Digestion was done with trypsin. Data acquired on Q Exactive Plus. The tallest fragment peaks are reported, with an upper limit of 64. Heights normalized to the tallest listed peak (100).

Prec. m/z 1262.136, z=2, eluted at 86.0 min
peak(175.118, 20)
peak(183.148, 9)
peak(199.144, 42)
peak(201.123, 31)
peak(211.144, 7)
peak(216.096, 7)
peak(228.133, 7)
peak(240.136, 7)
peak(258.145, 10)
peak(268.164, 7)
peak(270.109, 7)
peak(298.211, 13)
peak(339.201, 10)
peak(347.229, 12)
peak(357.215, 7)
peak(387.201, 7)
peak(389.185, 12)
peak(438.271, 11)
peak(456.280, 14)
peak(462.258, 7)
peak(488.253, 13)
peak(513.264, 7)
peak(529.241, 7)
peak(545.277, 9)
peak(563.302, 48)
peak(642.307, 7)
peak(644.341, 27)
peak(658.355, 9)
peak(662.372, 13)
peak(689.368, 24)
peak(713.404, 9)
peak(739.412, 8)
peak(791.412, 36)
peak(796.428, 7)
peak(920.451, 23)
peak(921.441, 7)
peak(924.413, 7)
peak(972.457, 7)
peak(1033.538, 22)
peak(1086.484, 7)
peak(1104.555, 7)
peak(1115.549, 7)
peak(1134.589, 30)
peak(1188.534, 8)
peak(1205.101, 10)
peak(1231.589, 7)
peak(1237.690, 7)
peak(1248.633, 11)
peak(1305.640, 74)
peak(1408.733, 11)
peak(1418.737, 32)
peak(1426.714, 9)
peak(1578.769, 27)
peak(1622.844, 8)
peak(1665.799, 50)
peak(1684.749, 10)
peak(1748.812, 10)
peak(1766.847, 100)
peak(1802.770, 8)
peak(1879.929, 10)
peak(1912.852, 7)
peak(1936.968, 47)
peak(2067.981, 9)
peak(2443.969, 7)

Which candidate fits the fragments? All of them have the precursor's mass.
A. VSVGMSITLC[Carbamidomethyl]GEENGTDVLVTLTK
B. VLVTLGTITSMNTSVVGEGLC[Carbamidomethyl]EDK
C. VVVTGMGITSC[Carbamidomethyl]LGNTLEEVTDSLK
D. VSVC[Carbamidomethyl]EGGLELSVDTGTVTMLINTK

C, sequence VVVTGMGITSC[Carbamidomethyl]LGNTLEEVTDSLK.

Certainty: 0.99
Peak identities: 347.229 = y3 | 462.258 = y4 | 563.302 = y5 | 662.372 = y6 | 791.412 = y7 | 920.451 = y8 | 1033.538 = y9 | 1134.589 = y10 | 1248.633 = y11 | 1305.640 = y12 | 1418.737 = y13 | 1578.769 = y14 | 1665.799 = y15 | 1766.847 = y16 | 1879.929 = y17 | 1936.968 = y18 | 2067.981 = y19 | 199.144 = b2 | 298.211 = b3 | 456.280 = b5 | 644.341 = b7 | 1231.589 = y11-NH3 | 1748.812 = y16-H2O | 438.271 = b5-H2O | 739.412 = b8-H2O | 201.123 = int VT | 216.096 = int NT | 240.136 = int VTG-H2O | 258.145 = int VTG | 357.215 = int VVTG | 389.185 = int VTGM